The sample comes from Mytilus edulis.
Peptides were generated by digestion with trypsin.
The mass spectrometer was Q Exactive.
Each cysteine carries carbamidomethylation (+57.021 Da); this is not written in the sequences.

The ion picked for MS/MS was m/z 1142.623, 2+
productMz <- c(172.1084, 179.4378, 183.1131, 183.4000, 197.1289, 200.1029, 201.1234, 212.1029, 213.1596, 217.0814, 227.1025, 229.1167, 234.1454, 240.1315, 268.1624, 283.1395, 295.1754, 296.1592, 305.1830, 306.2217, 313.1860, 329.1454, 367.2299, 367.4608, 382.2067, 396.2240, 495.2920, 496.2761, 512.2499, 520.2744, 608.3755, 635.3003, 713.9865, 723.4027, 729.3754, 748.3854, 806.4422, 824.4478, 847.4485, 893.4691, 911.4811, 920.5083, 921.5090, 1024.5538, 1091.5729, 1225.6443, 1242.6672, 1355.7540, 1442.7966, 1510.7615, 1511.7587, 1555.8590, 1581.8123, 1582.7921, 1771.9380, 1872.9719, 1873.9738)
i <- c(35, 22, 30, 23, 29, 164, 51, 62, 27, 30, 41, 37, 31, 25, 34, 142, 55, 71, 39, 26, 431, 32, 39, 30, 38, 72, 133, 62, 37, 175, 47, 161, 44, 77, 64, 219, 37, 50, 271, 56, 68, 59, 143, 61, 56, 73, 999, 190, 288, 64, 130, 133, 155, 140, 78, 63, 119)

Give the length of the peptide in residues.
Residues: 22.

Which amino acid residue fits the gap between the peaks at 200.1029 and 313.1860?
Spacing 113.0831 -> leucine or isoleucine (L/I), residue mass 113.0841.

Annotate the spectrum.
{"a2+": 172.1084, "VT-H2O internal": 183.1131, "b2+": 200.1029, "VT internal": 201.1234, "PN internal": 212.1029, "IV internal": 213.1596, "TD internal": 217.0814, "DL internal": 229.1167, "PNA internal": 283.1395, "b3-H2O+": 295.1754, "b3-NH3+": 296.1592, "y3+": 305.1830, "b3+": 313.1860, "LPNA internal": 396.2240, "b5-H2O+": 495.2920, "b5-NH3+": 496.2761, "y5+": 520.2744, "PNAIVL internal": 608.3755, "y6+": 635.3003, "b7+": 729.3754, "y7+": 748.3854, "b8-H2O+": 824.4478, "y8+": 847.4485, "b9-H2O+": 911.4811, "b10-H2O+": 1024.5538, "y12-NH3+": 1225.6443, "y12+": 1242.6672, "y13+": 1355.7540, "y14+": 1442.7966, "y15+": 1555.8590, "y17+": 1771.9380, "y18+": 1872.9719, "y18+ isotope": 1873.9738}

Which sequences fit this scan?
QAIVTTDLSLPNAIVLDTNTGK
P(correct): 99%
Lower-ranked matches: none close

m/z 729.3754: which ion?
The peak at m/z 729.3754 belongs to b7+, i.e. the first 7 residues (QAIVTTD), charge 1+.

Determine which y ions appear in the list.
y3, y5, y6, y7, y8, y12, y13, y14, y15, y17 and y18.